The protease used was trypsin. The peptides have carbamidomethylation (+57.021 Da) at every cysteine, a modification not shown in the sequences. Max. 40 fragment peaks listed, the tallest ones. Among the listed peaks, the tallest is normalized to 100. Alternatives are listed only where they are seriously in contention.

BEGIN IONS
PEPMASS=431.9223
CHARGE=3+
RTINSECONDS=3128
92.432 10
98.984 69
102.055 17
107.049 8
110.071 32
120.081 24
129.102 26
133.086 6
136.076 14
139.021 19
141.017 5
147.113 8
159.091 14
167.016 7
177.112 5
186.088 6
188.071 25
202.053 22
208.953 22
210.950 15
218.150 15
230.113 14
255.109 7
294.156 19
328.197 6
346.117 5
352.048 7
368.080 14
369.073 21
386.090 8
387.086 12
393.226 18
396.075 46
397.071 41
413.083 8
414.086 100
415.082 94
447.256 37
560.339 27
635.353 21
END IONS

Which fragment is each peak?
y1+ (147.11), y2+ (218.15), y4+ (447.26), y5+ (560.34), b3+ (294.16), b4+ (393.23), b6+ (635.35), y3-H2O+ (328.20), a2+ (129.10), imm E (102.06), imm H (110.07)

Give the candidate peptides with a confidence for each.
GVHVLEVLTQAK
How sure: 99%
Could also be: none